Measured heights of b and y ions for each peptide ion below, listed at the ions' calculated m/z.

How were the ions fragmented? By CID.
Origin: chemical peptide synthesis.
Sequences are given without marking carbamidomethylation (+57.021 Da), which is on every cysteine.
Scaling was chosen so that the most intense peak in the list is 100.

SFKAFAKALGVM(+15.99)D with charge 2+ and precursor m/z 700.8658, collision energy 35
[1166.624:4] = y11
[1120.651:39] = b11
[1038.529:57] = y10
[1021.583:20] = b10
[967.492:57] = y9
[964.561:54] = b9
[851.477:15] = b8
[820.423:36] = y8
[780.440:13] = b7
[749.386:23] = y7
[657.350:15] = y12²⁺
[652.345:25] = b6
[634.347:100] = b12²⁺
[621.291:22] = y6
[583.816:81] = y11²⁺
[581.308:23] = b5
[560.829:11] = b11²⁺
[550.254:14] = y5
[519.768:6] = y10²⁺
[511.295:2] = b10²⁺
[484.250:2] = y9²⁺
[482.784:1] = b9²⁺
[437.170:14] = y4
[434.240:24] = b4
[426.242:4] = b8²⁺
[410.715:1] = y8²⁺
[380.149:4] = y3
[375.197:3] = y7²⁺
[363.203:6] = b3
[281.080:24] = y2
[235.108:2] = b2

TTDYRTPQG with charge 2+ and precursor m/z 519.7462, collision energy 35
[836.390:100] = y7
[738.342:23] = b6
[721.363:25] = y6
[637.294:14] = b5
[558.299:19] = y5
[482.230:87] = b8²⁺
[481.193:9] = b4
[469.222:18] = y8²⁺
[418.698:27] = y7²⁺
[418.201:2] = b7²⁺
[402.198:14] = y4
[319.151:2] = b5²⁺
[318.130:11] = b3
[301.151:22] = y3
[204.098:3] = y2
[203.103:27] = b2

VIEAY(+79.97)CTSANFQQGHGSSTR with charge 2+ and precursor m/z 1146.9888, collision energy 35
[1951.775:5] = y17
[1930.779:2] = b17
[1880.738:2] = y16
[1843.747:13] = b16
[1786.725:38] = b15
[1649.667:5] = b14
[1637.708:28] = y15
[1592.645:7] = b13
[1477.678:38] = y14
[1464.587:10] = b12
[1376.630:42] = y13
[1336.528:23] = b11
[1289.598:47] = y12
[1218.561:71] = y11
[1189.459:6] = b10
[1104.518:58] = y10
[1097.455:100] = y19²⁺
[1075.417:11] = b9
[1059.933:6] = b19²⁺
[1040.913:12] = y18²⁺
[1009.409:1] = b18²⁺
[1004.379:8] = b8
[976.391:45] = y17²⁺
[965.893:10] = b17²⁺
[957.450:52] = y9
[940.873:21] = y16²⁺
[922.377:12] = b16²⁺
[917.347:5] = b7
[893.866:8] = b15²⁺
[829.391:34] = y8
[819.358:6] = y15²⁺
[816.300:9] = b6
[739.343:6] = y14²⁺
[701.333:67] = y7
[656.269:7] = b5
[645.303:2] = y12²⁺
[644.311:16] = y6
[552.763:1] = y10²⁺
[507.252:53] = y5
[450.231:5] = y4
[413.239:1] = b4
[363.199:4] = y3

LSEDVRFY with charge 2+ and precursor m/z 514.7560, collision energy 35
[915.421:35] = y7
[847.431:27] = b7
[828.389:100] = y6
[700.362:39] = b6
[699.346:48] = y5
[584.319:30] = y4
[544.261:10] = b5
[485.251:41] = y3
[458.214:9] = y7²⁺
[445.193:16] = b4
[424.219:9] = b7²⁺
[414.698:13] = y6²⁺
[350.685:2] = b6²⁺
[330.166:7] = b3
[329.150:21] = y2
[292.663:3] = y4²⁺
[201.123:31] = b2
[182.081:19] = y1